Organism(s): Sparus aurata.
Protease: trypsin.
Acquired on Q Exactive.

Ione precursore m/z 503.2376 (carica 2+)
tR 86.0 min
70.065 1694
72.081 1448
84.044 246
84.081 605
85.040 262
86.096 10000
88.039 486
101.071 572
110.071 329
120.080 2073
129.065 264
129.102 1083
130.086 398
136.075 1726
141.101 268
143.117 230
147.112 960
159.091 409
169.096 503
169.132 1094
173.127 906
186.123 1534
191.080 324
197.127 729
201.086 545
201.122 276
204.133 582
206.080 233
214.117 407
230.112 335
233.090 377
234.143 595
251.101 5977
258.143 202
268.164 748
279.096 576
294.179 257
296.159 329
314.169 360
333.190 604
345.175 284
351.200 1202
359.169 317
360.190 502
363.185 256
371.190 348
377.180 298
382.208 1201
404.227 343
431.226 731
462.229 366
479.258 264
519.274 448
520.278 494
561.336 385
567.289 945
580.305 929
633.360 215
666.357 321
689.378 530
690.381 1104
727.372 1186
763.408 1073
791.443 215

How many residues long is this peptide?
8 residues in total.

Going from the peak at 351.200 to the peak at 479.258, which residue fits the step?
It works out to 128.058, which fits glutamine (Q) (residue mass 128.059).

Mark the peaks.
m/z 84.044: imm(Q-NH3)
m/z 84.081: imm(K-NH3)
m/z 88.039: a1
m/z 101.071: imm(Q)
m/z 120.080: imm(F)
m/z 129.102: y1-H2O
m/z 130.086: y1-NH3
m/z 136.075: imm(Y)
m/z 147.112: y1
m/z 186.123: y2-H2O
m/z 204.133: y2
m/z 251.101: a2
m/z 279.096: b2
m/z 333.190: y3-H2O
m/z 351.200: y3
m/z 359.169: int(FTQ-H2O)
m/z 377.180: int(FTQ)
m/z 462.229: y4-NH3
m/z 479.258: y4
m/z 580.305: y5
m/z 727.372: y6

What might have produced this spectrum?
DYFTQFGK (99%)

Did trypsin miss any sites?
None were missed.

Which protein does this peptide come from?
Heterogeneous nuclear ribonucleoprotein A1b (HNRNPA1L2, A0A671X7L2), residues 122 to 129.

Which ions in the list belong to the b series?
b2.